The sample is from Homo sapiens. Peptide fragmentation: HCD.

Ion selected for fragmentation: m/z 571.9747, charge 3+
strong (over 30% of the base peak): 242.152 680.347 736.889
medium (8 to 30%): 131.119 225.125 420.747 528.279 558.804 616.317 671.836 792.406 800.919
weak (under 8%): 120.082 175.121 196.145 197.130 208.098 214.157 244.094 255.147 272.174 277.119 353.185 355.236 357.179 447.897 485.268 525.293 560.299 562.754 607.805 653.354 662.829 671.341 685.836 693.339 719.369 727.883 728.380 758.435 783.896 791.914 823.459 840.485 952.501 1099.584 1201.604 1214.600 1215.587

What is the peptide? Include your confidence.
- LQIQDFEGLQNRPR (0.99)

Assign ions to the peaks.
{"y1": 175.121, "y2": 272.174, "y7": 840.485, "y7^2": 420.747, "y8^2": 485.268, "y9^2": 558.804, "y10^2": 616.317, "y11^2": 680.347, "y12^2": 736.889, "y13^2": 800.919, "b2": 242.152, "b3": 355.236, "y2-NH3": 255.147, "y4-NH3": 525.293, "y5-NH3": 653.354, "y7-NH3": 823.459, "y8-NH3": 952.501, "y10-NH3": 1214.600, "y10-NH3^2": 607.805, "y11-H2O^2": 671.341, "y11-NH3^2": 671.836, "y12-H2O^2": 727.883, "y12-NH3^2": 728.380, "y13-H2O^2": 791.914, "y13-NH3^2": 792.406, "b2-NH3": 225.125, "a2": 214.157, "QD internal": 244.094, "FE internal": 277.119, "IQD internal": 357.179, "Imm-F": 120.082}

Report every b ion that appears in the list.
b2 and b3.

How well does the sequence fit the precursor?
The error is +3.8 ppm, given a calculated m/z of 571.9725.